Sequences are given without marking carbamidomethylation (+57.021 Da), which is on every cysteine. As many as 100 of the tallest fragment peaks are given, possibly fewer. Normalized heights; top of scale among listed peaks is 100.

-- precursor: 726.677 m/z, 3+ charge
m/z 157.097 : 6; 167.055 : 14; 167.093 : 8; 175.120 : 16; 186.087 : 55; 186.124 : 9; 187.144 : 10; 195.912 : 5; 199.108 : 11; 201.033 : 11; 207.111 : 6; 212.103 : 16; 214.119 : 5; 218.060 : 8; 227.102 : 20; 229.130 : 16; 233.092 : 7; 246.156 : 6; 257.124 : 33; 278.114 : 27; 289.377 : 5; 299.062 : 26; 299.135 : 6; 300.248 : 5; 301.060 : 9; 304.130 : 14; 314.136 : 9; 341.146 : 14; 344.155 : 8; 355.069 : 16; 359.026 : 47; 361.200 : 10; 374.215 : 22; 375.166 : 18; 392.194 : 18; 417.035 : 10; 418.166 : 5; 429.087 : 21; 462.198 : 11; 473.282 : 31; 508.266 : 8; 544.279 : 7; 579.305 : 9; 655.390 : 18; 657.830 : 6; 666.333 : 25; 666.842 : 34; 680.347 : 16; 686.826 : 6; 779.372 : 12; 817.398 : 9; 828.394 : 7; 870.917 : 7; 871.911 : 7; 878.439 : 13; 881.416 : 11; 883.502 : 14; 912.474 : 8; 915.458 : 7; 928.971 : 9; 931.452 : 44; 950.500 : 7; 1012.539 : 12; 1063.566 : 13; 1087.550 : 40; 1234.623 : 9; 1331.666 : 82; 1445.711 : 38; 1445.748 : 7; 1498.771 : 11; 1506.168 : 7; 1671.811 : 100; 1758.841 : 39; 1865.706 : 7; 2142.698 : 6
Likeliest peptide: GGAAYSPENPFGVNHTAFWR - 99%
Calculated monoisotopic mass: 2177.0079 Da
Cleavages seen: 15 of 19
Protein match: Endonuclease/exonuclease/phosphatase domain-containing protein (Fjoh_3412, A5FED8)
Location: 323-342
Species: Flavobacterium johnsoniae
Residues the ladder does not order: G1-A3, P7-E8, G12-V13
Identified fragments:
ion	m/z
internal GV	157.10
y1	175.12
b3	186.09
internal VN-CO	186.12
internal PE-CO	199.11
internal NP	212.10
internal VN	214.12
internal PE	227.10
a4	229.13
b4	257.12
internal SPE	314.14
internal PEN	341.15
y2	361.20
y3	508.27
y9++	544.28
y4	579.31
y11-NH3++	657.83
y11++	666.33
y5	680.35
y13-NH3++	779.37
y6	817.40
y15-H2O++	870.92
y7	931.45
y9	1087.55
y10	1234.62
y11	1331.67
y12	1445.71
y14	1671.81
y15	1758.84

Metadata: The analysed material came from Flavobacterium johnsoniae. Digested with trypsin. The mass spectrometer used for acquisition was Q Exactive Plus. Where isotope peaks gave a fragment's charge, it was converted to its singly charged m/z.